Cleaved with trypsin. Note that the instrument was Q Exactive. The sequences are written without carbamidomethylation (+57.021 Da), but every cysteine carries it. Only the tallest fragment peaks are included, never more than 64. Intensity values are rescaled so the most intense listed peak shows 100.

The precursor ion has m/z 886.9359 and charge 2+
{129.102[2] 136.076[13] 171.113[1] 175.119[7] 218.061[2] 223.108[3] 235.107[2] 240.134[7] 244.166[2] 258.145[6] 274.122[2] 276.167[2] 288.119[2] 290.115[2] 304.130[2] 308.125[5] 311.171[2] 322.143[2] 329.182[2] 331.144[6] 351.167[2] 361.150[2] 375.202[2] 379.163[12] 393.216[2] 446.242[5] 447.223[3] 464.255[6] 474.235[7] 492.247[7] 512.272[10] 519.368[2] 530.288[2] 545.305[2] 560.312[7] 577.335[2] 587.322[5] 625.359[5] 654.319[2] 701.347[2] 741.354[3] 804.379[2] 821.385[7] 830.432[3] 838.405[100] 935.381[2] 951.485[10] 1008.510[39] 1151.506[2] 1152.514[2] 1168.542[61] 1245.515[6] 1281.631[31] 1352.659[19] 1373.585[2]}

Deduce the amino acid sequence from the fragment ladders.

At charge 2+, a precursor m/z of 886.9359 gives a neutral mass of 1771.857 Da.

y series from the C-terminal end, starting value H2O + H+ (19.018):
y1 175.119: +156.101 = R
y2 276.167: +101.048 = T
y? 654.319: +378.152 = an unread stretch
y? 741.354: +87.035 = S
y? 838.405: +97.051 = P
y? 951.485: +113.080 = L/I
y? 1008.510: +57.025 = G
y? 1168.542: +160.032 = C(+57.02)
y? 1281.631: +113.089 = L/I
y? 1352.659: +71.028 = A
Delta (MH+ - last y): 420.21 = an unread stretch

b series, N-terminal residue first, counted from a proton (1.007):
b2 171.113: +170.106 = maybe A + V, or G + L/I; order not shown
b3 258.145: +87.032 = S
b5 492.247: +234.102 = maybe A + Y, or F + S, or H + P; order not shown

From b 258.145, y 1352.659 and the neutral mass: 163.07 = Y

Putting the steps together: [170.106 Da]SYALCGLPS[378.152 Da]TR. This is not a full sequence. I and L are not distinguished.

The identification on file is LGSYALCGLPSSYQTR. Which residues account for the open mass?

The gap of 170.106 is LG, calculated 170.106.
The gap of 378.152 is SYQ, calculated 378.154.
Peptide mass: 1771.856 Da (calculated).

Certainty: 99%
Peak annotations: y1 = 175.119, y2 = 276.167, y5 = 654.319, y6 = 741.354, y7 = 838.405, y8 = 951.485, y9 = 1008.510, y10 = 1168.542, y11 = 1281.631, y12 = 1352.659, b2 = 171.113, b3 = 258.145, b5 = 492.247, y7-NH3 = 821.385, y10-NH3 = 1151.506, b3-H2O = 240.134, b5-H2O = 474.235, b6-H2O = 587.322, b8-H2O = 804.379, a5 = 464.255, int CG = 218.061, int YA = 235.107, int LC = 274.122, int GSY-H2O = 290.115, int SYA-H2O = 304.130, int GSY = 308.125, int SYA = 322.143, int LCG = 331.144, int SYQ-H2O = 361.150, int SYQ = 379.163, Imm-Y = 136.076, y10-NH3 M+1 = 1152.514